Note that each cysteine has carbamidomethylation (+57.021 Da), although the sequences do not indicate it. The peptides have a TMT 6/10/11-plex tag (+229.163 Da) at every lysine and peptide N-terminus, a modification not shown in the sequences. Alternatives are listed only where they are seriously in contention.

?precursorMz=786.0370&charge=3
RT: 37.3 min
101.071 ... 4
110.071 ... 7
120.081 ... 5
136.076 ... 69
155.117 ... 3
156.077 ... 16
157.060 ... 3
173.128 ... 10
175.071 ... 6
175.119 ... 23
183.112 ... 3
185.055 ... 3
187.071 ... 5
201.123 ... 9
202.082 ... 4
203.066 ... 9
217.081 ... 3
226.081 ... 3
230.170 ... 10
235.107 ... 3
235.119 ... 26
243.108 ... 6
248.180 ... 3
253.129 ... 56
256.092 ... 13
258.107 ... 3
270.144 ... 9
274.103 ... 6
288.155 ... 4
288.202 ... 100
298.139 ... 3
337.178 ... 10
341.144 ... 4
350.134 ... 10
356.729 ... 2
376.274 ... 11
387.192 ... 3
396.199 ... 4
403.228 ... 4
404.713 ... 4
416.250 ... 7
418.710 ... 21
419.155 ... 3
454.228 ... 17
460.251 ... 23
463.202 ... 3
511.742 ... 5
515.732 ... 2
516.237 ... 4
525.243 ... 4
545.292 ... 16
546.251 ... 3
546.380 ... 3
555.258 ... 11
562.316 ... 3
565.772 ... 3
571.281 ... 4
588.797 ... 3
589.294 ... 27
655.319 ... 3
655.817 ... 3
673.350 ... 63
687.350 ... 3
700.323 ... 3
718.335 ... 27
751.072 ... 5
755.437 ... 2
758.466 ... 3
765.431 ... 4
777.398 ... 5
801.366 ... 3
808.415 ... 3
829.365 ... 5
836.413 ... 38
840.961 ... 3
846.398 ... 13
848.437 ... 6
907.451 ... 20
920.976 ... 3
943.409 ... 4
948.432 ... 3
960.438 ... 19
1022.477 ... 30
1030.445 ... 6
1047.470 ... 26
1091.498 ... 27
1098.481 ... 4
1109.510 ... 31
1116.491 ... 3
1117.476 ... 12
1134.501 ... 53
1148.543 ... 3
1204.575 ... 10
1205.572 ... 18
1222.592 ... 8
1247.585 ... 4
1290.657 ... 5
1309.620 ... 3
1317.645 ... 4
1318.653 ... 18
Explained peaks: 288.20: y2, 136.08: Imm-Y, 673.35: b3, 1134.50: y10, 836.41: b4, 1109.51: b7, 1022.48: b6, 1091.50: b7-H2O, 589.29: y5, 718.34: y6, 1047.47: y9, 460.25: y4, 175.12: y1, 907.45: b5, 960.44: y8, 1205.57: b8-NH3, 545.29: b2, 846.40: y7, 256.09: int. ADS-H2O, 1117.48: y10-NH3, 173.13: int. SL-CO, 1204.58: b8-H2O, 230.17: whole tag, 350.13: int. YAD, 201.12: int. SL, 203.07: int. DS, 270.14: int. SLS-H2O, 1222.59: b8, 416.25: b1, 175.07: int. SS, 1030.45: y9-NH3, 274.10: int. ADS, 243.11: int. NQ, 187.07: int. AD, 829.37: y7-NH3, 1247.59: y11, 202.08: int. SN, 288.16: int. SLS, 101.07: Imm-Q, 403.23: y3, 571.28: y5-H2O, 943.41: y8-NH3, 157.06: int. SS-H2O, 808.42: a4, 185.06: int. DS-H2O, 235.11: int. YA, 700.32: y6-H2O, 183.11: int. SL-H2O, 1309.62: b9, 1116.49: y10-H2O, 258.11: int. EQ
Peptide: WEQYADSLSSNQEEGDLR (secure)
Modified residues: only the fixed ones
Calculated mass: 2355.0818 Da
Cleavages seen: 17 of 17
Protein: Uncharacterized protein (DQK91_14595, A0A6P1ZHZ6)
Residues: 93-110
Organism: Oceanidesulfovibrio marinus
Observed mass: 2355.089 Da

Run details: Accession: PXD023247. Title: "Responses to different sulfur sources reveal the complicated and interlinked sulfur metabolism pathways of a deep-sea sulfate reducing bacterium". Sampled organism(s): Oceanidesulfovibrio marinus. Conditions of this sample: run type: fraction series; strain: CS1; material: cells. The sample was digested using trypsin. MS instrument: Q Exactive Plus | fragmentation: HCD.